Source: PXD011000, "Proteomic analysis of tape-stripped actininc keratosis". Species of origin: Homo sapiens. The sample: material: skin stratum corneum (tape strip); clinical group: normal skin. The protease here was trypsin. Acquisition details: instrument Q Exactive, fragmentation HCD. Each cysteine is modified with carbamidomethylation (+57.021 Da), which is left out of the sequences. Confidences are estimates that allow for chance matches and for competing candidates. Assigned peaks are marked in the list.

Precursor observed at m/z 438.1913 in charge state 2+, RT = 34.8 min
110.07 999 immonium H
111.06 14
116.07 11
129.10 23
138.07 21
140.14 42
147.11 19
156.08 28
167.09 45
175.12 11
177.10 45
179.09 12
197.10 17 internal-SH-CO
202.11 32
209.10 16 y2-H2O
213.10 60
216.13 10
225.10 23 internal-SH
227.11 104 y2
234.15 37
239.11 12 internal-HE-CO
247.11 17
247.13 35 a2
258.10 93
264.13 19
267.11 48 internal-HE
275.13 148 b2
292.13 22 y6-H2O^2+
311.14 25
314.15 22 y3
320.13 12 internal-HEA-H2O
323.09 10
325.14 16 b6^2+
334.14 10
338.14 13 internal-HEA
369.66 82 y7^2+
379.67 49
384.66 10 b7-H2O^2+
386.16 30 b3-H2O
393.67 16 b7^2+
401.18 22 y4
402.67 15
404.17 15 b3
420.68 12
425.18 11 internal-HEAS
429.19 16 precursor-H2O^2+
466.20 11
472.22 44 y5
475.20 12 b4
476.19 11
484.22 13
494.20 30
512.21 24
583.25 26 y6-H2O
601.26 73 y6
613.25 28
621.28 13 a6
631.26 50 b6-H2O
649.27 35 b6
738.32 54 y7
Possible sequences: {"HHEASSHA": 0.99}
Mods: none; Elemental formula: C35H50N14O13; Calculated monoisotopic mass: 874.3682 Da; Precursor mass error: -0.1 ppm; Backbone bonds with an ion: 7 of 7; Observed mass: 874.368 Da; Stretches of unproven order: none